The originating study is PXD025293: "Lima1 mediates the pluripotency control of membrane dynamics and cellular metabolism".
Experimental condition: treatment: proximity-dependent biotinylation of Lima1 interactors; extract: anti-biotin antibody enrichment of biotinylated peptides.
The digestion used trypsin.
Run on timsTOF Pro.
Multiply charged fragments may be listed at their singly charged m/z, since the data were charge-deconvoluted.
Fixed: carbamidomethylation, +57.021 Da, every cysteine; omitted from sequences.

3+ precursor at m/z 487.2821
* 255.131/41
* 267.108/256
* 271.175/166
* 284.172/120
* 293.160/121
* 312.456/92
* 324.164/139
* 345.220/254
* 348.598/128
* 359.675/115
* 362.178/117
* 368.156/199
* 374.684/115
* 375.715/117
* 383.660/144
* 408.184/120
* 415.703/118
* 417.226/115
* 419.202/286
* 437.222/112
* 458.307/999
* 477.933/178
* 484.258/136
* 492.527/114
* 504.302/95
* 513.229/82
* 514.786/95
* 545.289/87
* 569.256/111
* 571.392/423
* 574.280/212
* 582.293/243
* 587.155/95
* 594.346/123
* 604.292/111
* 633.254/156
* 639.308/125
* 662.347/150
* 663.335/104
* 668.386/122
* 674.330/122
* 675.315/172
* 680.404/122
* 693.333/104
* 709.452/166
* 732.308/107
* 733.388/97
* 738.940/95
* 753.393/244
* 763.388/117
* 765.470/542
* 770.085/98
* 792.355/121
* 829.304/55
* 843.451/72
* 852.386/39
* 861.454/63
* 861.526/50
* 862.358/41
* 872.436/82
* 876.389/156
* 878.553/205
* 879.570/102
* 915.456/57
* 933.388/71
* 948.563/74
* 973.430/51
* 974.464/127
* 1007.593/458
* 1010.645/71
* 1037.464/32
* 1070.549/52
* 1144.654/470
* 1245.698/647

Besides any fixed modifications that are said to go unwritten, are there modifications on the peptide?
No, none.

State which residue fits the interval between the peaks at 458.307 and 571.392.
Difference 113.085, in line with leucine or isoleucine (L/I) (residue mass 113.084).

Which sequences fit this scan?
TLTHEIGHILGLR
Est. probability: 99%
Other contenders: n/a

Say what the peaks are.
y3 at 345.220; y4 at 458.307; y5 at 571.392; y7 at 765.470; y8 at 878.553; y9 at 1007.593; y9²⁺ at 504.302; y10 at 1144.654; y11 at 1245.698; y2-NH3 at 271.175; y8-NH3 at 861.526; internal THE at 368.156

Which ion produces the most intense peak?
It is y4 at m/z 458.307: the last 4 residues (LGLR), charge 1+.